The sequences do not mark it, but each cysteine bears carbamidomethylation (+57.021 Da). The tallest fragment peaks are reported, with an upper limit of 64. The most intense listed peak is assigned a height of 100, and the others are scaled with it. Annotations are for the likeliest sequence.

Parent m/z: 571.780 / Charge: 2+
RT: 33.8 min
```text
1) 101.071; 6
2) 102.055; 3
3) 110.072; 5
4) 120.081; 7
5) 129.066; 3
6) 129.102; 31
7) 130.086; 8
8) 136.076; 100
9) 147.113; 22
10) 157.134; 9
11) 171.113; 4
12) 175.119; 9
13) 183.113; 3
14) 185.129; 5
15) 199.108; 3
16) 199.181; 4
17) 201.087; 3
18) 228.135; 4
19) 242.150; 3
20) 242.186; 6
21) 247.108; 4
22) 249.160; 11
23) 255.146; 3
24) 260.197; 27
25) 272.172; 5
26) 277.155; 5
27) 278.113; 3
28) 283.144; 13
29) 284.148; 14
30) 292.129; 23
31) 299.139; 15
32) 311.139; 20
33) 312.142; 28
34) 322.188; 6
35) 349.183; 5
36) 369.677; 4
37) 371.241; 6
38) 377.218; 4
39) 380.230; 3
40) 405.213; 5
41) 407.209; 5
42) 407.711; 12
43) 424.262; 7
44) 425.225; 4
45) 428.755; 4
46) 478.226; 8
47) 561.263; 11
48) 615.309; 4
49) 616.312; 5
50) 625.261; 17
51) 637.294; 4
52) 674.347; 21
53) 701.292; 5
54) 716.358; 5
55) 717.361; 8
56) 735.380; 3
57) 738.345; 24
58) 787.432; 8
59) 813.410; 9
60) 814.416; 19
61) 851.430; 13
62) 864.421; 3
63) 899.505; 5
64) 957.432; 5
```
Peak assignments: 175.119 (y1 +R) | 349.183 (y3 +SS) | 478.226 (y4 +E) | 625.261 (y5 +M(ox)) | 738.345 (y6 +L) | 369.677 (y6++) | 851.430 (y7 +L) | 129.066 (b2 +GA) | 292.129 (b3 +Y) | 405.213 (b4 +L) | 561.263 (y5-CH4SO) | 674.347 (y6-CH4SO) | 787.432 (y7-CH4SO) | 101.071 (a2) | 377.218 (a4) | 102.055 (imm(E)) | 136.076 (imm(Y))
Hits:
#1 GAYLLM(ox)ESSR | 0.99
Mods: oxidation on M6
Chemical formula: C48H79N13O17S
Calculated monoisotopic mass: 1141.5438 Da
Intensity explained: 40%
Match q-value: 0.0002
Organism: Mus musculus
Observed mass: 1141.545 Da

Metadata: The origin of the sample is Mus musculus. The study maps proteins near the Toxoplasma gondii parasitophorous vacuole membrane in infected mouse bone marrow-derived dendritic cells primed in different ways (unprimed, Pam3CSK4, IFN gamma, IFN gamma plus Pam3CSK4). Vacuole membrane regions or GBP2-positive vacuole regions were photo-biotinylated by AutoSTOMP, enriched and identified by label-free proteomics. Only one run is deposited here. The sample: strain: T. gondii ME49 expressing GFP and luciferase; material: bone marrow-derived dendritic cells; treatment: Toxoplasma gondii infection; time: 2 h post-infection. The protease here was trypsin. Instrument: Q Exactive HF; fragmentation: HCD.